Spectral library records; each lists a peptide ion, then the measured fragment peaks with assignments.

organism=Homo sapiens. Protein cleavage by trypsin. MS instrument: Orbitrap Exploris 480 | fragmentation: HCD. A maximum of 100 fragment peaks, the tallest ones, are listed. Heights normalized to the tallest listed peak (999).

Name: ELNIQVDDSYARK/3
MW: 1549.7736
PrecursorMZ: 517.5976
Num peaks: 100
120.08 539
129.10 242 y1-H2O
130.09 110 y1-NH3
131.12 51
133.06 123
136.08 267 immonium Y
147.11 223 y1
153.10 59
155.08 55
157.13 63
159.09 59
159.11 50
165.10 184
173.13 997
175.12 153
183.11 100
183.15 186
185.13 53
197.09 52
197.13 253
200.14 277
201.11 88
201.12 388
211.14 93
213.16 55
215.14 235 a2
225.12 146 b2-H2O
226.08 49
227.29 462
227.30 632
228.13 111
231.10 120
231.11 49
242.15 127
243.10 129
243.13 76 b2
244.09 87
248.14 53
259.09 75
259.11 108
269.16 55 y4++
276.13 380
288.12 49
288.20 999
312.68 86 y5++
339.17 290 b3-H2O
353.14 49
354.13 95
371.15 85
373.21 91
382.21 62
404.24 178
404.74 183
417.22 813
417.24 77
424.25 49
427.70 57 y7++
438.33 60
444.23 56
452.25 49 b4-H2O
466.74 64
477.24 163 y8++
501.20 67
503.33 57
504.28 130
514.77 96
520.28 104
523.75 56
523.78 51
530.33 175
532.26 158 y9-H2O++
532.75 221 y9-NH3++
541.27 143 y9++
576.78 51
597.81 91 y10++
598.31 111 y10++ isotope
617.36 82
623.30 226
624.35 105 y5
625.82 74
629.40 54
632.37 57
646.32 74 y11-NH3++
654.83 77 y11++
678.33 54
704.39 194
718.38 81
736.39 75
739.37 79 y6
746.33 549
776.46 75
790.41 64
791.41 85
794.39 56
815.43 94
833.44 730
854.40 162 y7
934.43 60
953.47 123 y8
1081.53 121 y9
Match confidence: secure, 99%